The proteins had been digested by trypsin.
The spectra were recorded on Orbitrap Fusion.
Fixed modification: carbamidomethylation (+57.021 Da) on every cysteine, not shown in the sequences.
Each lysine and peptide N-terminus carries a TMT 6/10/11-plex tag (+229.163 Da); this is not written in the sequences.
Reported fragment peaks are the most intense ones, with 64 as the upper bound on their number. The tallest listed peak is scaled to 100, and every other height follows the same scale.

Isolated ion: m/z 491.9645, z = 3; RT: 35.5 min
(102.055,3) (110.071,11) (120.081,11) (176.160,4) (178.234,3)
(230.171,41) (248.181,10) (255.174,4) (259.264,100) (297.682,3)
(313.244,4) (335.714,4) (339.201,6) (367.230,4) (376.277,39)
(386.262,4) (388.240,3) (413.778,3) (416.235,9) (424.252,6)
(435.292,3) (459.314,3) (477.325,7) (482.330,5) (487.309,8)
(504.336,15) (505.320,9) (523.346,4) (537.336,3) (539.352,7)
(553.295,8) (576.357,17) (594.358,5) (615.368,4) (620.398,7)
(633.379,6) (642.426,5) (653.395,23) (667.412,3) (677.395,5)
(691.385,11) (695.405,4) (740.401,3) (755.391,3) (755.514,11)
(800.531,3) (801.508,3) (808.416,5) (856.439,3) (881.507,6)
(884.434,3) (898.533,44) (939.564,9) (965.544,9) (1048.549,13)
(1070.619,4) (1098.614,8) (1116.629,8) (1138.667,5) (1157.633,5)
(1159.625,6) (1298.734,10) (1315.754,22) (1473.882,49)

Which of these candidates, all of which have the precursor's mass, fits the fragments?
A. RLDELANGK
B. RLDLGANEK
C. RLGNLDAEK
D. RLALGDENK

C; RLGNLDAEK.

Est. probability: 0.99
Explained peaks:
Imm-E	102.055
intact tag	230.171
b4^2	335.714
y1	376.277
b2-NH3	482.330
y2-H2O	487.309
y2	505.320
b3-NH3	539.352
y3	576.357
b4-NH3	653.395
y4	691.385
b6-NH3	881.507
b6	898.533
a8	1070.619
b8	1098.614
p	1473.882
Probably co-isolated: HGLGTFEQK/3 at m/z 492.29, with b2 424.252, y2 504.336, b3 537.336, b4 594.358, y3 633.379, b5 695.405